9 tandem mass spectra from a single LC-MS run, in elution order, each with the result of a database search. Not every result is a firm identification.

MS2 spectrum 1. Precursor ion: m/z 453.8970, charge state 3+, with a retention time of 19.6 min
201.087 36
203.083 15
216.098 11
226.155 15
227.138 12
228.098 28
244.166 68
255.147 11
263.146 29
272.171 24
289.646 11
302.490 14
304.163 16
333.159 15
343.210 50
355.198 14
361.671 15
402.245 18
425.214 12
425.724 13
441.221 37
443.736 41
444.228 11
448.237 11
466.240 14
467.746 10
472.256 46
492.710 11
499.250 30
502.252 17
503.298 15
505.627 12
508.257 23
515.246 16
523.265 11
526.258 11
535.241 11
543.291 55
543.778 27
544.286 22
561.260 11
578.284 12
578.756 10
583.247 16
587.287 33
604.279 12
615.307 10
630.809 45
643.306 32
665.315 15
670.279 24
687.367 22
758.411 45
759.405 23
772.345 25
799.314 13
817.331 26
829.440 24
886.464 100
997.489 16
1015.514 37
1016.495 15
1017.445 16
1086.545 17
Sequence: VSSAEGAAK[+57.0215]EEPK, 90%
Modifications: carbamidomethylation on K9; Formula: C56H94N16O23; Theoretical neutral mass: 1358.6678 Da; Explained intensity: 45%; From protein: Non-histone chromosomal protein HMG-14 (HMGN1, P05114)
Labelled peaks: 886.46 = y8; 244.17 = y2; 630.81 = y12²⁺; 758.41 = y6; 443.74 = y8²⁺; 1015.51 = y9; 201.09 = internal-AE; 587.29 = y11²⁺; 499.25 = y9-H2O²⁺; 543.78 = y10²⁺; 829.44 = y7; 508.26 = y9²⁺; 687.37 = y5; 1086.55 = y10; 502.25 = y4; 997.49 = y9-H2O; 515.25 = internal-AK[+57.0215]EE; 226.16 = y2-H2O; 355.20 = y3-H2O; 227.14 = y2-NH3; 578.28 = y11-H2O²⁺

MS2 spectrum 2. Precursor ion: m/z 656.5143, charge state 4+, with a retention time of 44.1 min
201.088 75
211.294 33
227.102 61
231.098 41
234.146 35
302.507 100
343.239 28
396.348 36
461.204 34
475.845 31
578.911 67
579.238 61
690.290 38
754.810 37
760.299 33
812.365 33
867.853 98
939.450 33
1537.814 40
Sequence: AETEEAEEPEEDGEEHVC[+119.0041]VSASK, 35%
Labelled peaks: 867.85 = y15²⁺; 201.09 = b2; 578.91 = y15³⁺; 227.10 = internal-EP; 231.10 = internal-ET; 690.29 = y12²⁺; 754.81 = y13²⁺; 234.15 = y2; 812.37 = y7; 760.30 = b7

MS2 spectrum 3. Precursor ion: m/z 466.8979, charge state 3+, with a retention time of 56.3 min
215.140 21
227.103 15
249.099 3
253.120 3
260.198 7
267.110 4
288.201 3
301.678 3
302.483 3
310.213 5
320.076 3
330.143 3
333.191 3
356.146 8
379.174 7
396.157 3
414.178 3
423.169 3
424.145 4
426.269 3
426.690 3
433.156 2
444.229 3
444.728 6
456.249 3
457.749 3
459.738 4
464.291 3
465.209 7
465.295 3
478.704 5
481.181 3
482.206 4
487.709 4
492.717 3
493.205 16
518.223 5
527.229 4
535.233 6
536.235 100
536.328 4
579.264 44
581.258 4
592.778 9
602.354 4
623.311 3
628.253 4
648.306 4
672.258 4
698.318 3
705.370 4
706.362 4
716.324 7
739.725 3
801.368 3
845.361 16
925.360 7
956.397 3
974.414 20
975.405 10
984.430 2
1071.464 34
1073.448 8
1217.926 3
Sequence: LTLPEEHPC[+119.0041]LK, 90%
Modifications: cysteinylation on C9; Formula: C60H99N15O19S2; Theoretical neutral mass: 1397.6683 Da; Explained intensity: 67%; From protein: Cadherin EGF LAG seven-pass G-type receptor 2 (CELSR2, Q9HCU4)
Labelled peaks: 536.24 = y8²⁺; 579.26 = y4; 1071.46 = y8; 215.14 = b2; 974.41 = y7; 845.36 = y6; 493.21 = internal-PEEH; 227.10 = internal-PE; 592.78 = y9²⁺; 356.15 = internal-PEE; 260.20 = y2; 716.32 = y5; 310.21 = b3-H2O; 478.70 = y7-H2O²⁺; 527.23 = y8-H2O²⁺; 267.11 = internal-EH; 487.71 = y7²⁺; 956.40 = y7-H2O; 249.10 = internal-EH-H2O; 414.18 = y6-H2O²⁺; 320.08 = internal-PC[+119.0041]; 433.16 = internal-PC[+119.0041]L

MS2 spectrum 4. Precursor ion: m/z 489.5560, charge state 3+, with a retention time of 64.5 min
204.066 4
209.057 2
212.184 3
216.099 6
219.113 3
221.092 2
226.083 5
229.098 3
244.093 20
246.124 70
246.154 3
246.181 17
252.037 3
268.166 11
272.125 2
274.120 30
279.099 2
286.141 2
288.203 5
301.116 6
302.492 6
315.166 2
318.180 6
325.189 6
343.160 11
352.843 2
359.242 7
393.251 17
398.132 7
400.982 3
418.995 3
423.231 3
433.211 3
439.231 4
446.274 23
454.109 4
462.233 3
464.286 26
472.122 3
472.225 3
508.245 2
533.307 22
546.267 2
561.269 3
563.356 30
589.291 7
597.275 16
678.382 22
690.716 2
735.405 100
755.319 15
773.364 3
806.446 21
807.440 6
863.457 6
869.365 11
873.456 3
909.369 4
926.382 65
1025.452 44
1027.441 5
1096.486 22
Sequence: SWPAVGNC[+119.0041]SSALR, 90%
Modifications: cysteinylation on C8; Formula: C60H95N19O20S2; Theoretical neutral mass: 1465.6442 Da; Explained intensity: 47%; From protein: Hemopexin (HPX, P02790)
Labelled peaks: 246.12 = a2; 926.38 = y8; 1025.45 = y9; 274.12 = b2; 446.27 = y4; 1096.49 = y10; 533.31 = y5; 597.28 = y11²⁺; 755.32 = y6; 869.37 = y7; 268.17 = internal-PAV; 359.24 = y3; 325.19 = internal-PAVG; 288.20 = y2; 439.23 = internal-PAVGN

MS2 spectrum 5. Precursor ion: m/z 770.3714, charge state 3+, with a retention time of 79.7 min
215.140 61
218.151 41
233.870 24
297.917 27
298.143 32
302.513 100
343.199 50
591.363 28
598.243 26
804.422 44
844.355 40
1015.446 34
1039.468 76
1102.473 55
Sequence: TLQIIHVSEADSGNYQC[+119.0041]IAK, 35%
Labelled peaks: 1039.47 = y18-NH3²⁺; 215.14 = b2; 1102.47 = y9; 343.20 = b3; 218.15 = y2; 1015.45 = y8

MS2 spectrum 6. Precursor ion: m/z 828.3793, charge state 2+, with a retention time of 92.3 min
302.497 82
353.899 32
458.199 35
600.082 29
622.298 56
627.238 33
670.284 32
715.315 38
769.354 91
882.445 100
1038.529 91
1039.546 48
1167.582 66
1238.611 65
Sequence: EC[+57.0215]QAEGVLFFQGDR, 90%
Modifications: carbamidomethylation on C2; Formula: C71H106N20O24S; Theoretical neutral mass: 1654.7410 Da; Explained intensity: 63%; From protein: Hemopexin (HPX, P02790); Termini: one end was not made by the enzyme
Labelled peaks: 882.45 = y7; 1038.53 = y9; 769.35 = y6; 1167.58 = y10; 1238.61 = y11; 622.30 = y5; 458.20 = y4-NH3

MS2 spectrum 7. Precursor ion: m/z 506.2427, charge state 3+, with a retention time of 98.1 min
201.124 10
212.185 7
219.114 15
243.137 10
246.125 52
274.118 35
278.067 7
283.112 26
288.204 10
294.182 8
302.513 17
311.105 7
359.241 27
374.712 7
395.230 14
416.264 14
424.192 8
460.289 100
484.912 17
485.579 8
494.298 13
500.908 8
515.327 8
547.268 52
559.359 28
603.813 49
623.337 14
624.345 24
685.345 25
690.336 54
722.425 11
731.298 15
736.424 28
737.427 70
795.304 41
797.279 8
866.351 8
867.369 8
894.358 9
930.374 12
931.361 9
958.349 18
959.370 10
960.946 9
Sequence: M[+15.9949]YLGYEYVTAIR plus a sodium ion in place of a proton (+21.982 Da), site not determined, 90%
From protein: Serotransferrin (TF, P02787)
Labelled peaks: 460.29 = y4; 547.27 = y9²⁺; 603.81 = y10²⁺; 795.30 = b6; 559.36 = y5; 359.24 = y3; 283.11 = a2; 685.35 = y11²⁺; 484.91 = prec-CH4SO³⁺; 722.43 = y6; 201.12 = internal-VT; 288.20 = y2; 424.19 = b3; 311.11 = b2

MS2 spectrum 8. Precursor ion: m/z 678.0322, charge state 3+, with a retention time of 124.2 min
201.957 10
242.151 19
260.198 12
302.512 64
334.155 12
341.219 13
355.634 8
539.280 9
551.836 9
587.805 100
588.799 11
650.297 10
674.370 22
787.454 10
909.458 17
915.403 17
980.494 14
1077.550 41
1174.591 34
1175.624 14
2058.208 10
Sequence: IQVFWIAPPAGTGC[+119.0041]VILK, 80%
Labelled peaks: 587.81 = y11²⁺; 1077.55 = y10; 1174.59 = y11; 674.37 = b5; 242.15 = b2; 909.46 = y8; 980.49 = y9; 341.22 = b3; 260.20 = y2; 334.16 = internal-FW; 787.45 = b6; 539.28 = y10²⁺

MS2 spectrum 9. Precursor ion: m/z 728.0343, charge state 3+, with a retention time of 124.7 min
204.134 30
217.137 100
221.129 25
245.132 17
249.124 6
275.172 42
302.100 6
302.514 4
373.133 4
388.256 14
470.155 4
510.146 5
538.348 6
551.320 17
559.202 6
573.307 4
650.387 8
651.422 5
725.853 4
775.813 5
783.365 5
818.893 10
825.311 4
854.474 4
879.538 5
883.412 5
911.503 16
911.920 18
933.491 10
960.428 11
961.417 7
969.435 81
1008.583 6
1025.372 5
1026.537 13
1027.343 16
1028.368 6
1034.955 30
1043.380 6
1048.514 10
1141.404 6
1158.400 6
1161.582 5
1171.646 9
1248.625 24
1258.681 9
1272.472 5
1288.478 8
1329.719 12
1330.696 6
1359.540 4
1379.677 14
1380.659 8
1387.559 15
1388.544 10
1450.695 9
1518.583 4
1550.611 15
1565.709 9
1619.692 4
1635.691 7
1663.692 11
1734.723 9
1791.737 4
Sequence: TFTGVDTMASYEEVLHLLR, 90%
Modifications: none; Formula: C97H152N24O31S; Theoretical neutral mass: 2181.0776 Da; Explained intensity: 10%; From protein: Calsyntenin-1 (CLSTN1, O94985); Termini: one end was not made by the enzyme
Labelled peaks: 221.13 = a2; 1329.72 = y11; 1171.65 = y9; 1258.68 = y10; 1008.58 = y8; 249.12 = b2; 538.35 = y4; 879.54 = y7

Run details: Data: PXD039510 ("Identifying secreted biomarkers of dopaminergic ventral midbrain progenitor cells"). The biological source of the sample is Homo sapiens. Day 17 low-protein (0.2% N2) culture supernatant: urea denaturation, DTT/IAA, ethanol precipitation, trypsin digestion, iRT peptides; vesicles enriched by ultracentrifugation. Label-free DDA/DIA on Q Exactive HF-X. Experimental condition: method: label-free LC-MS/MS, Q Exactive HF-X. Protease for the digest: trypsin. Tandem mass spectra were obtained by HCD.